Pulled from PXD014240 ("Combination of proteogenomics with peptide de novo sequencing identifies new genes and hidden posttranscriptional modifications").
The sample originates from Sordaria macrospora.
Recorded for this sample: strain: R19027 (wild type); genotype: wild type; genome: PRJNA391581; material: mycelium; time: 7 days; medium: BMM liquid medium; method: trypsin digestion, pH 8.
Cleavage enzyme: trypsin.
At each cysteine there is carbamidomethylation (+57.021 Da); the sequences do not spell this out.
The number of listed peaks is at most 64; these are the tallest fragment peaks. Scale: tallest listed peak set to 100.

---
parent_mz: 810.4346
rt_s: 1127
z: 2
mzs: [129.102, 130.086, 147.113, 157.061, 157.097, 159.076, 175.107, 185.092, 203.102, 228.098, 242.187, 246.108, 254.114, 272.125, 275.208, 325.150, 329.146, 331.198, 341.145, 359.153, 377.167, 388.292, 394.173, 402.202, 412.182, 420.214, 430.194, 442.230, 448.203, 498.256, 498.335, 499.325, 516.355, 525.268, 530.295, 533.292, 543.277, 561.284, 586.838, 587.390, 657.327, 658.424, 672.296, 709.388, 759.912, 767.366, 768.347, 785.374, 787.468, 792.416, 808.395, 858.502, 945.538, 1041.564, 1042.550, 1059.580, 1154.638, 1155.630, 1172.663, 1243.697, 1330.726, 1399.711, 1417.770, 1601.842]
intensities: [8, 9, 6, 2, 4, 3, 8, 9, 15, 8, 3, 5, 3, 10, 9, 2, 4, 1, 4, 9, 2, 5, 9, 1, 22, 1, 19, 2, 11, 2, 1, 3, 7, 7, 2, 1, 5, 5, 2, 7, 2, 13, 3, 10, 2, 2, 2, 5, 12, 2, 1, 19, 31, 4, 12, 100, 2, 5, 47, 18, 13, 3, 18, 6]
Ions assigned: 129.102: y1-H2O+; 130.086: y1-NH3+; 147.113: y1+; 159.076: int SA; 175.107: a2+; 185.092: b2-H2O+; 203.102: b2+; 228.098: int SSA-H2O; 242.187: int LK; 246.108: int SSA; 272.125: b3-H2O+; 275.208: y2+; 359.153: b4-H2O+; 377.167: b4+; 388.292: y3+; 430.194: b5-H2O+; 448.203: b5+; 499.325: y4-NH3+; 516.355: y4+; 530.295: y10++; 533.292: a6+; 543.277: b6-H2O+; 561.284: b6+; 586.838: y11++; 587.390: y5+; 657.327: b7-H2O+; 658.424: y6+; 709.388: y14++; 759.912: y15++; 787.468: y7+; 858.502: y8+; 945.538: y9+; 1041.564: y10-H2O+; 1042.550: y10-NH3+; 1059.580: y10+; 1154.638: y11-H2O+; 1155.630: y11-NH3+; 1172.663: y11+; 1243.697: y12+; 1330.726: y13+; 1417.770: y14+
Putative IDs:
1. TTSSAINSAEAAQLKK (confident)
Molecular formula: C67H118N20O26
Calculated monoisotopic mass: 1618.8526 Da
Mass error: +1.3 ppm
Intensity explained: 84%
Cleavages seen: 15 of 15
From protein: leucine--tRNA ligase (SMACR_08166, A0A8S8ZKG9)
Location: 950-965